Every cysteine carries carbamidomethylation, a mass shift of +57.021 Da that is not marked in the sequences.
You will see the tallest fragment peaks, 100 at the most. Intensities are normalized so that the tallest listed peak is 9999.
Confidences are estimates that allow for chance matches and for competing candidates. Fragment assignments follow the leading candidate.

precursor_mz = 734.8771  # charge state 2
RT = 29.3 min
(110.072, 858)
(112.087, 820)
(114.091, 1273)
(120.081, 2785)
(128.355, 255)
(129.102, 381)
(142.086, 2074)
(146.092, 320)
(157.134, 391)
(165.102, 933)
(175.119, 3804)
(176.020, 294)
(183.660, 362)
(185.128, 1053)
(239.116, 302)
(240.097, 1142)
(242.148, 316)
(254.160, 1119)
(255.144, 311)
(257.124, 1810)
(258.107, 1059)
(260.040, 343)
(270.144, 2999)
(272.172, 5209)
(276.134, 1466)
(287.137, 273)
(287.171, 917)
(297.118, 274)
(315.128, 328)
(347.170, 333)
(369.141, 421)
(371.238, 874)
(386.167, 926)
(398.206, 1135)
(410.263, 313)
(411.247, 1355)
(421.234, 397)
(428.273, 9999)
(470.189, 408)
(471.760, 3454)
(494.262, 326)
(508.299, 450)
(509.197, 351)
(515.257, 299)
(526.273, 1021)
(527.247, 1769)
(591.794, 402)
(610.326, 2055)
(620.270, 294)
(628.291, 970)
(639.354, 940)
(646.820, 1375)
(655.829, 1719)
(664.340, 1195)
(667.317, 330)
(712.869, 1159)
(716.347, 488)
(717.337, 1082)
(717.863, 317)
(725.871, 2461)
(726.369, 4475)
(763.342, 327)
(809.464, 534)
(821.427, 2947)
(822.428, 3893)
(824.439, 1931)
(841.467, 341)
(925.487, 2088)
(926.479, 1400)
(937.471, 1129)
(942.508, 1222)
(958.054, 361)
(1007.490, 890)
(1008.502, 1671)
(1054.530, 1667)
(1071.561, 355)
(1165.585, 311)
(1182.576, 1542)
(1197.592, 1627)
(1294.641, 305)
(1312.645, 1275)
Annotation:
112.087	immonium R-NH3
114.091	a(1)
142.086	b(1)
175.119	y(1)
240.097	QE-H2O internal
242.148	a(2)
254.160	y(2)-H2O
255.144	y(2)-NH3
257.124	QQ internal
258.107	QE internal
270.144	b(2)
272.172	y(2)
287.137	TGQ internal
386.167	QQE internal
398.206	b(3)
410.263	y(3)-H2O
411.247	y(3)-NH3
421.234	y(7)^2+
428.273	y(3)
471.760	y(8)^2+
526.273	y(4)-NH3
527.247	b(4)
591.794	y(10)-NH3^2+
628.291	b(5)
639.354	y(5)-NH3
655.829	y(11)-NH3^2+
664.340	y(11)^2+
725.871	prec-H2O^2+
726.369	prec-NH3^2+
824.439	y(7)-NH3
841.467	y(7)
925.487	y(8)-NH3
942.508	y(8)
1054.530	y(9)-NH3
1071.561	y(9)
1182.576	y(10)-NH3
1197.592	b(10)
1294.641	b(11)
First choice: (+42.01)-VQQETGQLDRPR (confidence 99%)
Modifications: acetylation on the N-terminus; Molecular formula: C60H101N21O22; Calculated monoisotopic mass: 1467.7430 Da; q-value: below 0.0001; Source protein: Transcriptional regulator (HTH-type) (FRAAL0027, Q0RUM9); Measured neutral mass: 1467.740 Da; Order taken from the database: G6-D9
Probably mixed in: LAFQADPSEHPVR, charge 2, m/z 733.87; its peaks: b(2) 185.128, y(3) 371.238, y(4) 508.299, y(7) 821.427, y(9) 1007.490

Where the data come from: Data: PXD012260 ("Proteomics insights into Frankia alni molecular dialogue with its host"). The sample was obtained from Frankia alni ACN14a. The sample: strain: ACN14a. The enzyme used for digestion was trypsin. Instrument of acquisition: Q Exactive.